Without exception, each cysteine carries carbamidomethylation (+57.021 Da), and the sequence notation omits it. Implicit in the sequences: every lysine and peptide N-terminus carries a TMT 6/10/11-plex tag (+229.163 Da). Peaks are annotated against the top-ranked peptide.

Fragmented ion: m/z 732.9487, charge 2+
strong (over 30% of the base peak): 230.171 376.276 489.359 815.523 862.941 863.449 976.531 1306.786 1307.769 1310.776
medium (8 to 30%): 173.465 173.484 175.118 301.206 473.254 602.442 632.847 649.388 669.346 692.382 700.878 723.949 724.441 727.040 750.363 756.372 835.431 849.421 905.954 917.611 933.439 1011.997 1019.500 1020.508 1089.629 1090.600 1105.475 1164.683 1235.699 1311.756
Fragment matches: y1 = 376.276, y2 = 489.359, y3 = 602.442, y8 = 1164.683, b1 = 301.206, b5 = 750.363, b6 = 863.449, b7 = 976.531, intact tag = 230.171
Candidates:
1) ASCTTIIIK (secure, 99%)
Calculated monoisotopic mass: 1463.8787 Da; Precursor error: +2.8 ppm; Intensity explained: 33%; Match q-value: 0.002; Precursor neutral mass: 1463.883 Da

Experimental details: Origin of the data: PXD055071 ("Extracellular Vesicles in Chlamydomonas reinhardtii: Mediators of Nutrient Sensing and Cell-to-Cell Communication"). Sample: Chlamydomonas reinhardtii. Recorded for this sample: material: extracellular vesicles from culture medium. Cleavage enzyme: trypsin. Which instrument and fragmentation? Orbitrap Fusion and HCD.